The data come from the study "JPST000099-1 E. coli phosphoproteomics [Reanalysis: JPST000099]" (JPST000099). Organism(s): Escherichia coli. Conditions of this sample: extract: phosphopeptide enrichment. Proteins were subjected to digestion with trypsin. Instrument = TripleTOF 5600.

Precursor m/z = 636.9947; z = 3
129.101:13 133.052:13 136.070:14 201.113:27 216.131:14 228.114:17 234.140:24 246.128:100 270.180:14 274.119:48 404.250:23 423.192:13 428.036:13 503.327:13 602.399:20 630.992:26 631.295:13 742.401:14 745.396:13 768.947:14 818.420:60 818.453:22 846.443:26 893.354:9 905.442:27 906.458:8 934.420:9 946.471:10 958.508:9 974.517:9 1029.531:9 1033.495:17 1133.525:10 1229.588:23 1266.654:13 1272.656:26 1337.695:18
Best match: C[Carbamidomethyl]IVAKAGYAEDEVVAVSK (highly likely)
Share of listed intensity explained: 51%
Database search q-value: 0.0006
Measured neutral mass: 1907.962 Da
Order not fixed by the main ion series: C1-I2, V3-E10, D11-E12, A15-V16, S17-K18
Fragment ions: 129.101 -> y1-H2O; 216.131 -> y2-H2O; 234.140 -> y2; 246.128 -> a2; 270.180 -> int. VVA; 274.119 -> b2; 404.250 -> y4; 503.327 -> y5; 602.399 -> y6; 630.992 -> precursor-H2O(3+); 818.420 -> y16(2+); 846.443 -> y8